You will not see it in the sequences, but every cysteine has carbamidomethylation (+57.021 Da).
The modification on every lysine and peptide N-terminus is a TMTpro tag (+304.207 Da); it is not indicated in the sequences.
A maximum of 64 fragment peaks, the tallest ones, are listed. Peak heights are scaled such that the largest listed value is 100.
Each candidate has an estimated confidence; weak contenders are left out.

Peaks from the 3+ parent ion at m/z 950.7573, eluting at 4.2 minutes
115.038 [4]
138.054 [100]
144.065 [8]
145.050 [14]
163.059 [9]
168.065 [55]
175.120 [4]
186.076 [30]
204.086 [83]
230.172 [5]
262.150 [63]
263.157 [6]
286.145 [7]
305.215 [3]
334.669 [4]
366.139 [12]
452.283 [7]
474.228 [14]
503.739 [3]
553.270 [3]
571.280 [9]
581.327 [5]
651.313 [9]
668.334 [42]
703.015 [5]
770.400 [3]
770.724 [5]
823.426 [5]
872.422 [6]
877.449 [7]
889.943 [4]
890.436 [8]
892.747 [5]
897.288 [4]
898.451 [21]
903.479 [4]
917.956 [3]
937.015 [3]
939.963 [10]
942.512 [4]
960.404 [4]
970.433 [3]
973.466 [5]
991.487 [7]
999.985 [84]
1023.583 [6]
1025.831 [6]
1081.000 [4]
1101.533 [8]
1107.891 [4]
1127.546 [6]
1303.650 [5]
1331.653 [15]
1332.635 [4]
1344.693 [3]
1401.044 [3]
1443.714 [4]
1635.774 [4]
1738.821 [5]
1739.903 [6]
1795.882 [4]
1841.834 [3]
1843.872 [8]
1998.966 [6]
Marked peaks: {"y(1) +R": 175.120, "y(2) +S": 262.150, "y(4) +PD": 474.228, "y(5) +P": 571.280, "y(5)++": 286.145, "y(6) +P": 668.334, "y(6)++": 334.669, "y(8) +GF": 872.422, "y(9) +T": 973.466, "y(10) +Q": 1101.533, "b(1) +F": 452.283, "b(2) +E": 581.327, "b(4) +NQ": 823.426, "y(5)-H2O": 553.270, "y(6)-NH3": 651.313, "oxonium HexNAc fragment": 138.054, "oxonium HexNAc fragment": 144.065, "oxonium HexNAc-2H2O": 168.065, "oxonium HexNAc-H2O": 186.076, "oxonium HexNAc": 204.086, "oxonium HexHexNAc": 366.139, "Y0++": 898.451, "Y1++": 999.985, "Y0": 1795.882, "Y1": 1998.966, "whole tag": 305.215}
First choice: FEN[Glycan:HexNAc2Hex4]QTGFPPPDSR - fairly high
Modifications: an N-glycan of composition HexNAc2Hex4 on N3 | Molecular formula: C114[13C]7H185N21[15N]2O55 | Precursor mass error: -2.1 ppm | Explained intensity: 74% | Observed mass: 2849.250 Da

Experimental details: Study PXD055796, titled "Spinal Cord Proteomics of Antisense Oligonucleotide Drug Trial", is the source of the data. Species of origin: Homo sapiens. Experimental condition: run type: fraction series; material: spinal cord tissue; extract: high-pH reversed-phase peptide fraction; fraction: 55. Digestion was done with trypsin. Fragmentation: HCD; instrument: Orbitrap Astral.